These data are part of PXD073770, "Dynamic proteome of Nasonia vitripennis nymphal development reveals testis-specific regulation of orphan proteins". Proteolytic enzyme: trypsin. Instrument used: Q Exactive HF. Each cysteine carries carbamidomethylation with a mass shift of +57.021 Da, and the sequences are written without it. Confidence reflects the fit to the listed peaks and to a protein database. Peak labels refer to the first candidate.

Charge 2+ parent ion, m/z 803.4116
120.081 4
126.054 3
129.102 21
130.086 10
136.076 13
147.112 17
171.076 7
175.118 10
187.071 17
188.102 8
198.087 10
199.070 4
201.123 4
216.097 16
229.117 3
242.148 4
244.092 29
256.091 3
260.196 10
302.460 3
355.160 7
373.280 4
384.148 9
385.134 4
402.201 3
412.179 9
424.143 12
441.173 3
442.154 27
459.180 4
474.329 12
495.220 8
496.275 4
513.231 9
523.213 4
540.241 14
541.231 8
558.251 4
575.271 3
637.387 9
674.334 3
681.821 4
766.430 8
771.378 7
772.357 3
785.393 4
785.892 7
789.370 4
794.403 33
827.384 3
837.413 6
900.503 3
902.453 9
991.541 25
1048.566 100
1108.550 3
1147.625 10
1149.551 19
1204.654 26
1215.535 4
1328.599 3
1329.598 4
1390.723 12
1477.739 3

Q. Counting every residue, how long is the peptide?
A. Residues: 15.

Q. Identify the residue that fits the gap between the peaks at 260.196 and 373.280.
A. The match is leucine or isoleucine (L/I): gap 113.084, residue mass 113.084.

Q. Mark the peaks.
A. 147.11 y1; 260.20 y2; 373.28 y3; 474.33 y4; 637.39 y5; 766.43 y6; 991.54 y8; 496.28 y8++; 1048.57 y9; 1147.63 y10; 1204.65 y11; 1390.72 y13; 1477.74 y14; 216.10 b2; 459.18 b5; 558.25 b6; 129.10 y1-H2O; 130.09 y1-NH3; 198.09 b2-H2O; 199.07 b2-NH3; 256.09 b3-NH3; 384.15 b4-H2O; 385.13 b4-NH3; 441.17 b5-H2O; 442.15 b5-NH3; 540.24 b6-H2O; 541.23 b6-NH3; 1215.54 b12-H2O; 1328.60 b13-H2O; 1329.60 b13-NH3; 188.10 a2; 794.40 prec-H2O++; 187.07 int GE; 244.09 int GEG; 355.16 int PQE; 412.18 int GPQE; 136.08 Imm-Y

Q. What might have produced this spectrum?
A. QSGEGVGPQEYTLIK, probability 99%

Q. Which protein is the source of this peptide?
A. leucine--tRNA ligase (A0A7M7Q8K4), residues 255 to 269.

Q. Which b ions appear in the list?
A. b2, b5 and b6.